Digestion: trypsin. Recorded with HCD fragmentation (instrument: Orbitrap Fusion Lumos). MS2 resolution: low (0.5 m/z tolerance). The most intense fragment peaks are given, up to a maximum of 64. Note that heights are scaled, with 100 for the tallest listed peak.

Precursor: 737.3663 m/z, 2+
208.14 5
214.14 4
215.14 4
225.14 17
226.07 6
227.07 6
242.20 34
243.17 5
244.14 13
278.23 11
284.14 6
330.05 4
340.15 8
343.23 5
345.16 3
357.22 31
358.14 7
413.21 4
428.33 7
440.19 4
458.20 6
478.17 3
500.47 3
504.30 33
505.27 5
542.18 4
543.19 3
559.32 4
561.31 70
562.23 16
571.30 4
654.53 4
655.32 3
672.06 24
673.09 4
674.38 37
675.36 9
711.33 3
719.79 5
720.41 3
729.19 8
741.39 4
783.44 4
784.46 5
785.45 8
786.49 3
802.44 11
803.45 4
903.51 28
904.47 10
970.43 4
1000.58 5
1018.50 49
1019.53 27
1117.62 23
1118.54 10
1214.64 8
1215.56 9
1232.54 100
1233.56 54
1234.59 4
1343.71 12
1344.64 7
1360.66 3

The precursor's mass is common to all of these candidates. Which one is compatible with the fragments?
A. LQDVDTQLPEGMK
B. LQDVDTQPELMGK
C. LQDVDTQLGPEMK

Answer: C

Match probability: 0.99
Assignments: y11 at 1232.54; y5 at 561.31; y11 13C at 1233.56; y9 at 1018.50; y6 at 674.38; b2 at 242.20; y4 at 504.30; b3 at 357.22; y8 at 903.51; y9 13C at 1019.53; y12-H2O++ at 672.06; y10 at 1117.62; b2-NH3 at 225.14; y5 13C at 562.23; y12-NH3 at 1343.71; y2 at 278.23; y7 at 802.44; y10 13C at 1118.54; y8 13C at 904.47; y6 13C at 675.36; y11-NH3 at 1215.56; b3-NH3 at 340.15; y7-NH3 at 785.45; y11-H2O at 1214.64; y12-NH3 13C at 1344.64; b3 13C at 358.14; a4 at 428.33; y4 13C at 505.27; y7-H2O at 784.46; y9-H2O at 1000.58; y10++ at 559.32; b9 at 970.43; b5 at 571.30; b7-NH3 at 783.44; y7 13C at 803.45; a2 at 214.14; y12 at 1360.66; y7-NH3 13C at 786.49